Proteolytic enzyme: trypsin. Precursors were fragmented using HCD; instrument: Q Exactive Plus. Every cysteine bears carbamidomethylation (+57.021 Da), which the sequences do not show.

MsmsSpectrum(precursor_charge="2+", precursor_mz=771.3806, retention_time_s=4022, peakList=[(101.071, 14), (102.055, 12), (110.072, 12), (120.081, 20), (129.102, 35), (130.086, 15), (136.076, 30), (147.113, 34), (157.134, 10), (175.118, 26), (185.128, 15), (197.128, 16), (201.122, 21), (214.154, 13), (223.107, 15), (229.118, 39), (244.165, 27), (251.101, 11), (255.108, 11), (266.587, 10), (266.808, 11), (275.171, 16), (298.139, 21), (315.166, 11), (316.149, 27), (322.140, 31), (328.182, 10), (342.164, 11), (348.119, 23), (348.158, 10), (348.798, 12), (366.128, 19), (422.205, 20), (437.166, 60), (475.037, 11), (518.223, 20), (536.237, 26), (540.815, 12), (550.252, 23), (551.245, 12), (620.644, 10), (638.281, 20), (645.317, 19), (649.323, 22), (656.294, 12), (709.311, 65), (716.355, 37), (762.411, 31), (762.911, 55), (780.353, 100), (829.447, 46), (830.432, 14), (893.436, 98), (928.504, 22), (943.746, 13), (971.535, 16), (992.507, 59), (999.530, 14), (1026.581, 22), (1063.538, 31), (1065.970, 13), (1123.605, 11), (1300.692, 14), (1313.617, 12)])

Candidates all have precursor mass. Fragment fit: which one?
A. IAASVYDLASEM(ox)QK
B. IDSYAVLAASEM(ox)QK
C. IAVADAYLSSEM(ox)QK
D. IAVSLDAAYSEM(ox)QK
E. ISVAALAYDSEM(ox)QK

(B)
Totals of matched b and y ions: 7 for A, 15 for B, 6 for C, 6 for D and 6 for E.

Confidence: high, 99%
Identified fragments:
| m/z | ion |
|---|---|
| 101.071 | immonium Q |
| 102.055 | immonium E |
| 129.102 | y1-H2O |
| 130.086 | y1-NH3 |
| 136.076 | immonium Y |
| 147.113 | y1 |
| 157.134 | int LA-CO |
| 185.128 | int LA |
| 201.122 | a2 |
| 223.107 | int SY-CO |
| 229.118 | b2 |
| 251.101 | int SY |
| 275.171 | y2 |
| 298.139 | b3-H2O |
| 316.149 | b3 |
| 322.140 | int SYA |
| 348.119 | int DSY-H2O |
| 366.128 | int DSY |
| 422.205 | y3 |
| 437.166 | int DSYA |
| 550.252 | b5 |
| 551.245 | y4 |
| 638.281 | y5 |
| 645.317 | y6-CH4SO |
| 649.323 | b6 |
| 709.311 | y6 |
| 716.355 | y7-CH4SO |
| 762.411 | b7 |
| 780.353 | y7 |
| 893.436 | y8 |
| 928.504 | y9-CH4SO |
| 992.507 | y9 |
| 1063.538 | y10 |